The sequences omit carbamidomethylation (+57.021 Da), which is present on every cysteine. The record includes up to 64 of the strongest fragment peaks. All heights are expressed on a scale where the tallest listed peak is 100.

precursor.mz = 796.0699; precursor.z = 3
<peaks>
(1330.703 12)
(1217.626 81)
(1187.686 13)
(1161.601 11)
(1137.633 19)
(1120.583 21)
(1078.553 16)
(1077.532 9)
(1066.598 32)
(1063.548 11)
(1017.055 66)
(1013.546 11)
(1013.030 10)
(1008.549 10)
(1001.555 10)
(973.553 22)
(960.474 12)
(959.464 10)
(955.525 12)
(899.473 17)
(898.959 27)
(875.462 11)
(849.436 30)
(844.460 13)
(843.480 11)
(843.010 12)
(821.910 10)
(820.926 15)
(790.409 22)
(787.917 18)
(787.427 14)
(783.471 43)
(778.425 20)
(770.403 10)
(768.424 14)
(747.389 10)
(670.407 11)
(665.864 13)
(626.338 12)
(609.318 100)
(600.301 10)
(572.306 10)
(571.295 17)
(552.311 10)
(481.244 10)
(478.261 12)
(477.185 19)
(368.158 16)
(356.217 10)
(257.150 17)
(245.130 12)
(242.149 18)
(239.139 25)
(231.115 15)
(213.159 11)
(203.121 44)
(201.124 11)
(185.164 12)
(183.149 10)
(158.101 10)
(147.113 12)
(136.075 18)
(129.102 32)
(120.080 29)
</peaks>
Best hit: MVMDIVGFYLPPNSGERVSFK (0.99)
PTMs: none; Molecular formula: C109H168N26O30S2; Mass error: +0.7 ppm; Matched intensity: 49%; Cleavages seen: 11 of 20; Precursor neutral mass: 2385.188 Da; Residues the ladder does not order: M1-V2, P12-F20
Identified fragments: Imm-F (120.080), y_1-H2O (129.102), Imm-Y (136.075), y_1 (147.113), internal IV-CO (185.164), a_2 (203.121), internal IV (213.159), b_2 (231.115), internal GFY (368.158), b_4 (477.185), internal GFYL (481.244), y_11-H2O^2 (600.301), y_11^2 (609.318), y_12^2 (665.864), y_13^2 (747.389), precursor-NH3^3 (790.409), y_14^2 (820.926), y_15^2 (849.436), y_16^2 (898.959), y_17^2 (955.525), y_18^2 (1013.030), y_19^2 (1078.553), y_10 (1120.583), y_11 (1217.626), y_12 (1330.703)

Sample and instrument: Recorded for this sample: run type: standard. Tandem mass spectra were obtained by HCD. Sample: chemically synthesised peptides.